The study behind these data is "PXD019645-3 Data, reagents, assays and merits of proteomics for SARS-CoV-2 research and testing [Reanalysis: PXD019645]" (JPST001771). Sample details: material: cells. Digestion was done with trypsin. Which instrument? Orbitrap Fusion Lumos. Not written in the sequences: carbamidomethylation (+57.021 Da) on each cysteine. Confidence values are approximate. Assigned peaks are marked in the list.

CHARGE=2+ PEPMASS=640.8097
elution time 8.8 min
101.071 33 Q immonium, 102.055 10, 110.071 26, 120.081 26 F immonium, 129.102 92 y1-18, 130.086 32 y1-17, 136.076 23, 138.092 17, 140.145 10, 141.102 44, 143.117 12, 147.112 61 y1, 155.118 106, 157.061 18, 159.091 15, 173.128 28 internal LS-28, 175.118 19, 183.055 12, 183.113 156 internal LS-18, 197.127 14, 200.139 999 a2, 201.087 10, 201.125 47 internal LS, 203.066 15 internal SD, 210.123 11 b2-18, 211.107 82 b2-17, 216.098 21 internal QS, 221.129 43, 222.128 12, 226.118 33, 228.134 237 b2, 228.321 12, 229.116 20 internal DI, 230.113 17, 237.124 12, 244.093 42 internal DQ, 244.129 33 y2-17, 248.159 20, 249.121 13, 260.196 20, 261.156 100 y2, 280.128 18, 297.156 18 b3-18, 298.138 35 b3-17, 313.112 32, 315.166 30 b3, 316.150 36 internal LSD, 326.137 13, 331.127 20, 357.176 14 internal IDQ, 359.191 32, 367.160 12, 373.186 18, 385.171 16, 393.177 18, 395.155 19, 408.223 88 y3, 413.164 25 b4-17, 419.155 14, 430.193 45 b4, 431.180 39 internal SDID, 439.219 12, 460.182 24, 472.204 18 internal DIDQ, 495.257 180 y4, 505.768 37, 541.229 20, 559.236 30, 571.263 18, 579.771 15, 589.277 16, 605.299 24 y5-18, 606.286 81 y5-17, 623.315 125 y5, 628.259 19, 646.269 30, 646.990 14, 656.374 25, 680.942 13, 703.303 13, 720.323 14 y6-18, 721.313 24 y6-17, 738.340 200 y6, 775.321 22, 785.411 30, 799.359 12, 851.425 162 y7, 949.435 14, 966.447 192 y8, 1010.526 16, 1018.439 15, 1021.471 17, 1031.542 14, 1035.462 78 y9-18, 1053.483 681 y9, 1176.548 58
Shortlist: {"NLSDIDQSFNK": "99%"}
Modifications: none | Precursor mass error: +0.3 ppm | Precursor neutral mass: 1279.605 Da